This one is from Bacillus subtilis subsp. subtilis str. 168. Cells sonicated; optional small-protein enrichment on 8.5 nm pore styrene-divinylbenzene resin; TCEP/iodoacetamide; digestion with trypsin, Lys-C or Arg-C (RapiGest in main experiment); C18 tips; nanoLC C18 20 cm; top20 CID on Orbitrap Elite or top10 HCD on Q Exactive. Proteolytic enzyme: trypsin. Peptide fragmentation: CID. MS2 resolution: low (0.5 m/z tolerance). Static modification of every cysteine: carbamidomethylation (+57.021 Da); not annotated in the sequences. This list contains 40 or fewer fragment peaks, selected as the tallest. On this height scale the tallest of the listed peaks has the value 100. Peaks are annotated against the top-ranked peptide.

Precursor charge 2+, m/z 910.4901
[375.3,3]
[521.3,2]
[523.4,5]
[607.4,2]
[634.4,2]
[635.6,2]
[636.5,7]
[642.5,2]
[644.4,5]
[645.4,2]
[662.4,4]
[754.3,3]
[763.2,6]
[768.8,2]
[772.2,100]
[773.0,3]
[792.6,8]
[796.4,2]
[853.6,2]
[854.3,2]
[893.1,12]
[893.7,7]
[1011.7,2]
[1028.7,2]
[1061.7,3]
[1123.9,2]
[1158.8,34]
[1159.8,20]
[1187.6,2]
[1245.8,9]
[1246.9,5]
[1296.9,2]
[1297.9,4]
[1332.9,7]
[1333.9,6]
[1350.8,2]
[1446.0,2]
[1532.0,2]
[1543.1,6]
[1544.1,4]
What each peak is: 523.4 -> y5; 636.5 -> y6; 792.6 -> y8; 1061.7 -> y11; 1158.8 -> y12; 1245.8 -> y13; 1332.9 -> y14; 1446.0 -> y15; 1543.1 -> y16; 772.2 -> y16 2+; 853.6 -> y17 2+; 375.3 -> b3; 662.4 -> b6; 1028.7 -> b10; 1297.9 -> b13; 644.4 -> b6-H2O; 1011.7 -> b10-NH3; 634.4 -> a6; 1159.8 -> y12 13C; 1246.9 -> y13 13C; 1333.9 -> y14 13C; 1544.1 -> y16 13C
Peptide call: NYPLSSPGVLGVLYAGGR - 0.99
Modifications: none
Elemental formula: C83H130N22O24
Error: +1.5 ppm
Share of listed intensity explained: 81%
Bond coverage: 10 of 17
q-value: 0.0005
Source protein: 2,3-dihydroxybenzoate-AMP ligase (dhbE, P40871)
Taxon: Bacillus subtilis
Specificity: one end was not made by the enzyme